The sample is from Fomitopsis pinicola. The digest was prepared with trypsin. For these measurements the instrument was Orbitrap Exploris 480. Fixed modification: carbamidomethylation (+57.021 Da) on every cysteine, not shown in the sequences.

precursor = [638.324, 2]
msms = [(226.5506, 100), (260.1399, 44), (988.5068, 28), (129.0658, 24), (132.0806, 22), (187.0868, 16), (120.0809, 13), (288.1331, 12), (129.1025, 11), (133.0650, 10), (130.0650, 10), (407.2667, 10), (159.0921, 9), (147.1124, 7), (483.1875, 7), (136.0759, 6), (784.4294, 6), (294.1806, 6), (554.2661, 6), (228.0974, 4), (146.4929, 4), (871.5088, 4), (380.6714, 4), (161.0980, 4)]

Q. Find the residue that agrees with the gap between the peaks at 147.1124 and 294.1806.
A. A difference of 147.0682 is observed; it matches phenylalanine (F), residue mass 147.0684.

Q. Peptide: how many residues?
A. Peptide length = 10 residues.

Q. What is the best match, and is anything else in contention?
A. TWGFYDVLFK
Confidence: 99%

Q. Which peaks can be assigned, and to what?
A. {"a2": 260.1399, "y8": 988.5068, "immonium F": 120.0809, "b2": 288.1331, "y1-H2O": 129.1025, "y3": 407.2667, "immonium W": 159.0921, "y1": 147.1124, "internal GFYD": 483.1875, "immonium Y": 136.0759, "y6": 784.4294, "y2": 294.1806}